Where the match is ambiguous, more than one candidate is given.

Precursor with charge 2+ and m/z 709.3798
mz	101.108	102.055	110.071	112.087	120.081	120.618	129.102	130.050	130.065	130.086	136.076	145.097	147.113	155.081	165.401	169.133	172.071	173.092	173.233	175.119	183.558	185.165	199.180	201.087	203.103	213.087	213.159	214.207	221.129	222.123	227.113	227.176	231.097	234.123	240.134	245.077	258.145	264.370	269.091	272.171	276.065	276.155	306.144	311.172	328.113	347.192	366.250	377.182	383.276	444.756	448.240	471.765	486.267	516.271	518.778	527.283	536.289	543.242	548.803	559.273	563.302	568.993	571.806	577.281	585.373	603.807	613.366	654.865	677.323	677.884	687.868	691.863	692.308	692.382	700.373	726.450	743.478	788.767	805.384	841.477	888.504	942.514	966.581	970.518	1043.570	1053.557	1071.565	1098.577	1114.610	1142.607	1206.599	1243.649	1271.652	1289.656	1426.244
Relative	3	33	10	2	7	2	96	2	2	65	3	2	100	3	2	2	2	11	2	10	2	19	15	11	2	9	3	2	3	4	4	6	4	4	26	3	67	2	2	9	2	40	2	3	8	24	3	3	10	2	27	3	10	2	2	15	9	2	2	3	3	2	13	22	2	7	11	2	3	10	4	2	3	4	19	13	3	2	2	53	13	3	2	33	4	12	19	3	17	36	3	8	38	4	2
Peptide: LLRTELDETAEK (confident)
Modified residues: none | Chemical formula: C60H104N16O23 | Mass error: -0.7 ppm | Bonds covered: 9 of 11 | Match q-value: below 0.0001 | From protein: Serine--tRNA ligase (serS, B6ENN5) | Precursor neutral mass: 1416.745 Da | Residues whose order the peaks leave open: T4-E5
Assigned peaks: {"Imm-K": 101.11, "Imm-E": 102.06, "Imm-R-NH3": 112.09, "y1-H2O": 129.10, "y1-NH3": 130.09, "TA-CO internal": 145.10, "y1": 147.11, "TA-H2O internal": 155.08, "TA internal": 173.09, "a2": 199.18, "AE internal": 201.09, "TE-CO internal": 203.10, "TE-H2O internal": 213.09, "b2": 227.18, "TE internal": 231.10, "DE internal": 245.08, "y2-H2O": 258.15, "y2": 276.16, "y3": 347.19, "b3-NH3": 366.25, "b3": 383.28, "y4": 448.24, "b9-H2O 2+": 527.28, "b9 2+": 536.29, "y5-H2O": 559.27, "b10 2+": 571.81, "y5": 577.28, "a5": 585.37, "b5": 613.37, "y6": 692.31, "precursor-H2O 2+": 700.37, "b6": 726.45, "b7": 841.48, "b8": 970.52, "a9": 1043.57, "b9-H2O": 1053.56, "b9": 1071.57, "a10": 1114.61, "b10": 1142.61, "a11": 1243.65, "b11": 1271.65}

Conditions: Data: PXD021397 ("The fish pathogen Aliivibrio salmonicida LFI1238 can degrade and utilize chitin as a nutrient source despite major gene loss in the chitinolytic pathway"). The sample under study is from Aliivibrio salmonicida LFI1238. The sample: strain: LFI1238; medium: minimal medium with 1% beta-chitin as sole carbon source; time: mid-exponential phase. The protease here was trypsin. Setup: Q Exactive, HCD.